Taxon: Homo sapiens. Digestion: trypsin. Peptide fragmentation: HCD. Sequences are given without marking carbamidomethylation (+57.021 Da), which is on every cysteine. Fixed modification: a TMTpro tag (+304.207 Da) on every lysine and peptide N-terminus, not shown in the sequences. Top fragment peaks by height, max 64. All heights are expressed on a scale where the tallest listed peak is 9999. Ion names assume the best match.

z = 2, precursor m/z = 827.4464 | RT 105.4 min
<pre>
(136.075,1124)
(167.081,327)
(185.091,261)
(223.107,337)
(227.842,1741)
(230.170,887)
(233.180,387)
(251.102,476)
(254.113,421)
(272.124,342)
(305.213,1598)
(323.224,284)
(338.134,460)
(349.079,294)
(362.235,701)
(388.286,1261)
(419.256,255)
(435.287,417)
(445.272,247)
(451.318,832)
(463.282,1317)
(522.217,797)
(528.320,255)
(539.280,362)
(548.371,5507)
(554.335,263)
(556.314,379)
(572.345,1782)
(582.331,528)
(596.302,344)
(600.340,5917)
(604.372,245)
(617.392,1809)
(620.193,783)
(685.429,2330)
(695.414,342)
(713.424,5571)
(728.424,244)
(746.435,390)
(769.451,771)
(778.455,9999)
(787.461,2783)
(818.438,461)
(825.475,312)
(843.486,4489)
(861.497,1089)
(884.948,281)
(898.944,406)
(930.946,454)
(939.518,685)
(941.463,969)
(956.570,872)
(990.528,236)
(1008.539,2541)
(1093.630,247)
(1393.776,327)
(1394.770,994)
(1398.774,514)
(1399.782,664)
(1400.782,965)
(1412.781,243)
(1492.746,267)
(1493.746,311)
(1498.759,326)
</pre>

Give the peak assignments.
451.318: y1 +K
548.371: y2 +P
941.463: y5 +PES[+79.9663]
596.302: y7^2 +HL
362.235: b1 +G
463.282: b2 +T
600.340: b3 +H
713.424: b4 +L
939.518: b6 +PE
617.392: y3-H3PO4
746.435: y4-H3PO4
843.486: y5-H3PO4
956.570: y6-H3PO4
1093.630: y7-H3PO4
445.272: b2-H2O
582.331: b3-H2O
695.414: b4-H2O
1008.539: b7-H3PO4
435.287: a2
572.345: a3
685.429: a4
778.455: p-H3PO4^2
818.438: p-H2O^2
305.213: intact tag

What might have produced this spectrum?
GTHLPES[+79.9663]PK (prob. 99%)

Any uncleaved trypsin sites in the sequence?
The peptide contains none.

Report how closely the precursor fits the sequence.
-0.1 ppm, based on a calculated m/z of 827.4465.

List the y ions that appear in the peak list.
y1, y2, y5 and y7.

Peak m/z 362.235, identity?
You are looking at b1 at m/z 362.235, which corresponds to the first residue (G), charge 1+.